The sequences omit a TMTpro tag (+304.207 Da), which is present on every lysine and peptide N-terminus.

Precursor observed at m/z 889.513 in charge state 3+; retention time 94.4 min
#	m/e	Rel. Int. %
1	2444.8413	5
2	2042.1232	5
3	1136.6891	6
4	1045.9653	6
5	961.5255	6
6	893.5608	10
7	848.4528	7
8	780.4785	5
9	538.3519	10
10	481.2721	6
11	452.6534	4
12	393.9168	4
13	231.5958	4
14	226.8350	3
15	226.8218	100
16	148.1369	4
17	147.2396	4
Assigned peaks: 538.3519 is y2+ | 780.4785 is y4+ | 848.4528 is b5+ | 893.5608 is y5+ | 961.5255 is b6+ | 1136.6891 is y8+
Match: MPVSELLNLTQGSVIELSK
Reliability: fairly high
PTMs: only the fixed ones
Chemical formula: C106[13C]14H206N24[15N]4O36S
Theoretical neutral mass: 2665.5221 Da
Intensity explained: 23%
Bond coverage: 6 of 18
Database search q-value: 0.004
Precursor neutral mass: 2665.517 Da

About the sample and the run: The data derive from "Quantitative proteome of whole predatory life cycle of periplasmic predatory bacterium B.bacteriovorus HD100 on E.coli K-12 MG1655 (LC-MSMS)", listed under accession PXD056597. Source species: Bdellovibrio bacteriovorus HD100. Sample conditions: strain: HD100 and K-12 MG1655; material: cell pellet; genotype: wild type; medium: Ca/HEPES buffer. Protein cleavage by trypsin. Acquisition instrument: Orbitrap Fusion Lumos.